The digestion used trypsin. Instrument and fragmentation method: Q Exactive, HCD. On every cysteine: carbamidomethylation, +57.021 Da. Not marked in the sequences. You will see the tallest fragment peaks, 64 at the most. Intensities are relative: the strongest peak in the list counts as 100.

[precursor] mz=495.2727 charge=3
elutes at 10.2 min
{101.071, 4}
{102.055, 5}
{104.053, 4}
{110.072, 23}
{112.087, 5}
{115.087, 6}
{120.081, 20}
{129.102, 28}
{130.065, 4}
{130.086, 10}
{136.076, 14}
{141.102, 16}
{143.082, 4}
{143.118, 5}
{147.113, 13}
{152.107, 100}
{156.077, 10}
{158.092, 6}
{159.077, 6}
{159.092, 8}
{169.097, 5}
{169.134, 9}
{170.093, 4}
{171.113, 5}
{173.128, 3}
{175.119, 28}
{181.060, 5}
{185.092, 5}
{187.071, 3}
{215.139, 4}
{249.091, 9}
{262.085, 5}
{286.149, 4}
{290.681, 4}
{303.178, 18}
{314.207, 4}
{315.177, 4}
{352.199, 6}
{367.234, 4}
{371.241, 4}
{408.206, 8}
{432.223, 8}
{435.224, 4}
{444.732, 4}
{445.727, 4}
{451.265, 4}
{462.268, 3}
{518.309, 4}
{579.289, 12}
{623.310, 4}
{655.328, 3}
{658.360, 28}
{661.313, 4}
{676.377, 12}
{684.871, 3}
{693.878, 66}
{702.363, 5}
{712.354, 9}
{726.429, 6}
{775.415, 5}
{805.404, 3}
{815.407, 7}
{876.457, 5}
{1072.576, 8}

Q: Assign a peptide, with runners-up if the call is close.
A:
  PASRPVTK[+68.0262]FEQR | 90%

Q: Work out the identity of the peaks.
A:
101.071	Q immonium
102.055	E immonium
112.087	R-NH3 immonium
120.081	F immonium
141.102	a2
158.092	y1-NH3
169.097	b2
175.119	y1
286.149	y2-NH3
303.178	y2
315.177	ASR internal
432.223	y3
579.289	y4
658.360	y10++
684.871	y11-H2O++
693.878	y11++
775.415	y5
876.457	y6
1072.576	y8

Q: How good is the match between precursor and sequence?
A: m/z calculated: 495.2720. Resulting error: +1.3 ppm.

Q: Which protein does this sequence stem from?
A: tRNA (guanine-N(7)-)-methyltransferase (trmB, P0A8I6), residues 211 to 222.

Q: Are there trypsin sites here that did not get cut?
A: The peptide contains none.

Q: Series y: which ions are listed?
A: y1, y2, y3, y4, y5, y6, y8, y10 and y11.